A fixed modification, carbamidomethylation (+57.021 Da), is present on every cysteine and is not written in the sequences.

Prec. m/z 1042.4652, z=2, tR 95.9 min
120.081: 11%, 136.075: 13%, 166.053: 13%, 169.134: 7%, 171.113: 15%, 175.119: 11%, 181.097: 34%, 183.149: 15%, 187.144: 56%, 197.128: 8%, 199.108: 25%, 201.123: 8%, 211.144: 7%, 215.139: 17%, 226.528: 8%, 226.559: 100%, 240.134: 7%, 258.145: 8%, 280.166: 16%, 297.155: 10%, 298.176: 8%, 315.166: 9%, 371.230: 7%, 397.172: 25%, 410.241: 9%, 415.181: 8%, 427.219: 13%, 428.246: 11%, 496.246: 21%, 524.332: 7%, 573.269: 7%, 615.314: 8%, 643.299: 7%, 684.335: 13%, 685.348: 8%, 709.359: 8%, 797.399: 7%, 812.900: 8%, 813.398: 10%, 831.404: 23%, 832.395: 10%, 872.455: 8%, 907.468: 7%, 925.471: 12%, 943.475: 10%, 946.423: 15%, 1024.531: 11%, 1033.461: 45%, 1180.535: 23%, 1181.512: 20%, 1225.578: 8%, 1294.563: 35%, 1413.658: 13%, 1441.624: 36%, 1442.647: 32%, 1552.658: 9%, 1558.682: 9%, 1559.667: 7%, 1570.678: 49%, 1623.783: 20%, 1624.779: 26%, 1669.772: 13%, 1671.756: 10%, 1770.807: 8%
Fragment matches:
y1+ +R	175.119
y4+ +GTY	496.246
y6+ +TS	684.335
y7+ +F	831.404
y8+ +D	946.423
y9+ +S	1033.461
y10+ +F	1180.535
y11+ +N	1294.563
y12+ +F	1441.624
y13+ +E	1570.678
y14+ +V	1669.772
y15+ +T	1770.807
b4+	415.181
b6+ +VE	643.299
y7-H2O+	813.398
y13-H2O+	1552.658
b4-H2O+	397.172
int(PTV-H2O)	280.166
int(PTV)	298.176
int(PTVE)	427.219
immonium F	120.081
immonium Y	136.075
Proposed sequence: DTPTVEFNFSDFTSGTYR [firm, 99%]
Modifications: none
Mass error: -0.6 ppm
Cleavages seen: 12 of 17
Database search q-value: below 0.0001
Protein match: Uncharacterized protein (Ferpe_1343, H9UD27)
Organism: Fervidobacterium pennivorans
Neutral mass: 2082.916 Da
Cleavage: one end was not made by the enzyme

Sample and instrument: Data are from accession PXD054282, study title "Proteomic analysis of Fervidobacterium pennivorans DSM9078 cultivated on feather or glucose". The sample was sourced from Fervidobacterium pennivorans DSM 9078. Recorded for this sample: strain: DSM 9078; genome: CP003260. Proteins were proteolysed with trypsin. Measured on Orbitrap Exploris 480.